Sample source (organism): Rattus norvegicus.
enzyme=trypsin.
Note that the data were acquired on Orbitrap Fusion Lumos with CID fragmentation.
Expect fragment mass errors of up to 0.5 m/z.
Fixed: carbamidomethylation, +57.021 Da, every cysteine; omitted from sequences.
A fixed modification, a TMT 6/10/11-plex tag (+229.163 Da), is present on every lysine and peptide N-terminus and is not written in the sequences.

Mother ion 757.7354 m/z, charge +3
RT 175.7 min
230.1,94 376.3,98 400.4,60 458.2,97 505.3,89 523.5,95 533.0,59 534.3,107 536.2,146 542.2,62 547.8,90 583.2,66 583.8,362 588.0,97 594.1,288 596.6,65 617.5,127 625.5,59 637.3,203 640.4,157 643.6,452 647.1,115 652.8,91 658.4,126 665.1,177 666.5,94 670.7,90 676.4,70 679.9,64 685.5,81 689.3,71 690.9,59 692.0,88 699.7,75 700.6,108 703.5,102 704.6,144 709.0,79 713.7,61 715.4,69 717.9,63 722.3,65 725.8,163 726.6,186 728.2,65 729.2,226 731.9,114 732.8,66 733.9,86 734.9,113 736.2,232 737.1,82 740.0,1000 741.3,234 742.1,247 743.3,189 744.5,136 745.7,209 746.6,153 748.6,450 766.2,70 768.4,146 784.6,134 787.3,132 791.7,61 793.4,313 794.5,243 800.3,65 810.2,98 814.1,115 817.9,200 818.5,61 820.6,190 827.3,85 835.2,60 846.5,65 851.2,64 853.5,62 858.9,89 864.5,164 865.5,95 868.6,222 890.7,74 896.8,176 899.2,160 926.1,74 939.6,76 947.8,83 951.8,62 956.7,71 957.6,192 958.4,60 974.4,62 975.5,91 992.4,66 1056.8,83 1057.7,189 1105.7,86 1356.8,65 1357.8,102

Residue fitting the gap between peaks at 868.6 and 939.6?
The match is alanine (A): gap 71.0, residue mass 71.0.

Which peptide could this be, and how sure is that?
ALQGPTAAQVLQAGVTDDMR (near certain, 99%)

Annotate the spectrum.
y4 at 536.2 | b3 at 542.2 | b10(2+) at 583.8 | y5 at 637.3 | b11(2+) at 640.4 | b12(2+) at 704.6 | y6 at 736.2 | y6+i at 737.1 | b13(2+) at 740.0 | b14(2+) at 768.4 | y7 at 793.4 | y8-H2O at 846.5 | y8 at 864.5 | b7 at 868.6 | b17(2+) at 926.1 | b8 at 939.6 | y9-NH3 at 975.5 | y9 at 992.4 | y10 at 1105.7

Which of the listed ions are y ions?
y4, y5, y6, y7, y8, y9 and y10.